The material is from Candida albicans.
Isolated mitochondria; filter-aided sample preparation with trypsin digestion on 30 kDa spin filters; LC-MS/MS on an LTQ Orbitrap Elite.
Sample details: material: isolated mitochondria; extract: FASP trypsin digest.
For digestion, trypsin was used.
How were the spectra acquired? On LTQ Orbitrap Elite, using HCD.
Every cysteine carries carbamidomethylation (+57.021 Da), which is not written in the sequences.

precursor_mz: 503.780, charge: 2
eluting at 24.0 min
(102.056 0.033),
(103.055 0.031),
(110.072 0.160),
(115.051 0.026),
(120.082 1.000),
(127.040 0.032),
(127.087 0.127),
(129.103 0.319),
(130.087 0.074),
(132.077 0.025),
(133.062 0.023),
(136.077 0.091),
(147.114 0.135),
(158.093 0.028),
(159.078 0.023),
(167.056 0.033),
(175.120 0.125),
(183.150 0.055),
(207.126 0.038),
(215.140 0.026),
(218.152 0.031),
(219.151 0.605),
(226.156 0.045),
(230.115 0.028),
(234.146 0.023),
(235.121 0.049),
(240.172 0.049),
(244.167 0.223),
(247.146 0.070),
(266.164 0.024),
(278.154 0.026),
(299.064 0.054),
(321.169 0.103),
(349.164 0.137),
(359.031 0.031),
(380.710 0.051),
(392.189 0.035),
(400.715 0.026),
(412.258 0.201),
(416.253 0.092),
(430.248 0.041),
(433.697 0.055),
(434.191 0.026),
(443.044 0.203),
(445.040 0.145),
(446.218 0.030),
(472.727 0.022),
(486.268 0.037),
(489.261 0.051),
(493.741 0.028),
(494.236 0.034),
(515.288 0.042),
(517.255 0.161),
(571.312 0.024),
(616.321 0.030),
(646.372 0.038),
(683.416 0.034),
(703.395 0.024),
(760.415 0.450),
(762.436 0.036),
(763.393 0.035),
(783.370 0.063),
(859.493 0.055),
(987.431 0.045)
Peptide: FVGGPHPAPK (high, 99%)
Formula: C48H71N13O11 | Calculated monoisotopic mass: 1005.5396 Da | Intensity explained: 62% | From protein: Mitochondrial 37S ribosomal protein YMR31 (CAALFM_C502190CA, A0A1D8PND4) | Order taken from the database: P5-H6, P7-A8
What each peak is: 110.07: immonium H, 115.05: GG internal, 120.08: immonium F, 129.10: y(1)-18, 130.09: y(1)-17, 147.11: y(1), 207.13: PH-28 internal, 219.15: a(2), 226.16: y(2)-18, 235.12: PH internal, 244.17: y(2), 247.15: b(2), 349.16: GGPH internal, 380.71: y(8)^2, 412.26: y(4), 430.25: y(9)^2, 646.37: y(6), 703.40: y(7), 760.42: y(8), 763.39: b(8)